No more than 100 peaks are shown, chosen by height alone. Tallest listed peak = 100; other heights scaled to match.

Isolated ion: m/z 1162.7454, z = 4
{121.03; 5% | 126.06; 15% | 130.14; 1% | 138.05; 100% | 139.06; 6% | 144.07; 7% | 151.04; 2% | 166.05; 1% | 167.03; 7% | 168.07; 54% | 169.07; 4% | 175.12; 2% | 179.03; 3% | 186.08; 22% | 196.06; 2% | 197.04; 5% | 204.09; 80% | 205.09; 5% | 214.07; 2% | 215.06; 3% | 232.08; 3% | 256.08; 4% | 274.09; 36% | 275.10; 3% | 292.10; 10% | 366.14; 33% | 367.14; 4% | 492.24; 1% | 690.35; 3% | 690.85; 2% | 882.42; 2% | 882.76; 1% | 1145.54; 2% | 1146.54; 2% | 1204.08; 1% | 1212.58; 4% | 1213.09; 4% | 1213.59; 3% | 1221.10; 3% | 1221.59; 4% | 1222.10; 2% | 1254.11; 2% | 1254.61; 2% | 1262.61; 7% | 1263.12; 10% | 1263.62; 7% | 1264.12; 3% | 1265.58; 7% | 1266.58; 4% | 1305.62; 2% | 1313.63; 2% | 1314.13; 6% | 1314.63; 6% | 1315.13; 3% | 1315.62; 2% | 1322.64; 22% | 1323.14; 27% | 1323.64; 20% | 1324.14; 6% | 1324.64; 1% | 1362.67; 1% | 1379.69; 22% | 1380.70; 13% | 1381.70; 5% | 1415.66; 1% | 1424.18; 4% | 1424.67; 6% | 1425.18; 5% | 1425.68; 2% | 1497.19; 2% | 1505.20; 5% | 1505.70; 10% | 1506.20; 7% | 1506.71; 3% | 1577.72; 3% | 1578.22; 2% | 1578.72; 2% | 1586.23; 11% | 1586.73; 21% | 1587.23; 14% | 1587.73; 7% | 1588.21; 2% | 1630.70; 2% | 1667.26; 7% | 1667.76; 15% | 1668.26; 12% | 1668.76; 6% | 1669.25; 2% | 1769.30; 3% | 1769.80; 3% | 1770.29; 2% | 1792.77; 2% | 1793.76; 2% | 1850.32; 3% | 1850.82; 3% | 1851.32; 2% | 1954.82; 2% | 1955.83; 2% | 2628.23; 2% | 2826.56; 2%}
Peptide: (+229.16)-YRGTAGNALMDGASQLMGEN(+2204.77)R at M+2 - probable
Mods: a TMT 6/10/11-plex tag on the N-terminus and an N-glycan of composition HexNAc4Hex5NeuAc2 on N20 | Theoretical neutral mass: 4644.9515 Da | Share of listed intensity explained: 78% | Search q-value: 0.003 | Observed mass: 4646.952 Da (M+2 peak)
Peak annotations:
- y1, 175.12
- b11, 1379.69
- b11++, 690.35
- b11-NH3, 1362.67
- ox HexNAc fragment, 138.05
- ox HexNAc fragment, 144.07
- ox HexNAc-2H2O, 168.07
- ox HexNAc-H2O, 186.08
- ox HexNAc, 204.09
- ox NeuAc-H2O, 274.09
- ox NeuAc, 292.10
- ox HexHexNAc, 366.14
- Y0++, 1221.10
- Y1++, 1322.64
- Y2++, 1424.18
- Y3++, 1505.20
- Y4++, 1586.23
- Y5++, 1667.26
- reporter ion, 130.14
- ox HexNAc fragment isotope, 139.06
- ox HexNAc-2H2O isotope, 169.07
- ox HexNAc isotope, 205.09
- ox NeuAc-H2O isotope, 275.10
- ox HexHexNAc isotope, 367.14
- b11++ isotope, 690.85
- Y0++ isotope, 1221.59
- Y0++ 2nd isotope, 1222.10
- Y1++ isotope, 1323.14
- Y1++ 2nd isotope, 1323.64
- Y1++ 3rd isotope, 1324.14
- b11 isotope, 1380.70
- b11 2nd isotope, 1381.70
- Y2++ isotope, 1424.67
- Y2++ 2nd isotope, 1425.18
- Y2++ 3rd isotope, 1425.68
- Y3++ isotope, 1505.70
- Y3++ 2nd isotope, 1506.20
- Y3++ 3rd isotope, 1506.71
- Y4++ isotope, 1586.73
- Y4++ 2nd isotope, 1587.23
- Y4++ 3rd isotope, 1587.73
- Y5++ isotope, 1667.76
- Y5++ 2nd isotope, 1668.26
- Y5++ 3rd isotope, 1668.76

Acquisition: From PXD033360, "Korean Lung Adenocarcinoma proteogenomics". Taxonomy: Homo sapiens. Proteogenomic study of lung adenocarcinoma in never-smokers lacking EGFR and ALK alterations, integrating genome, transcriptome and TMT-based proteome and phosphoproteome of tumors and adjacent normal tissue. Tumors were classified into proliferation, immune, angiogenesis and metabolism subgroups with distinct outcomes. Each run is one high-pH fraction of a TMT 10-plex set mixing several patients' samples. Recorded for this sample: material: lung tissue; clinical group: never-smoker lung adenocarcinoma without EGFR or ALK alteration; extract: tryptic peptides, high-pH reversed-phase fraction, global proteome; fraction: 7. Protein digestion was performed with trypsin. Precursors were fragmented using HCD; instrument: Q Exactive.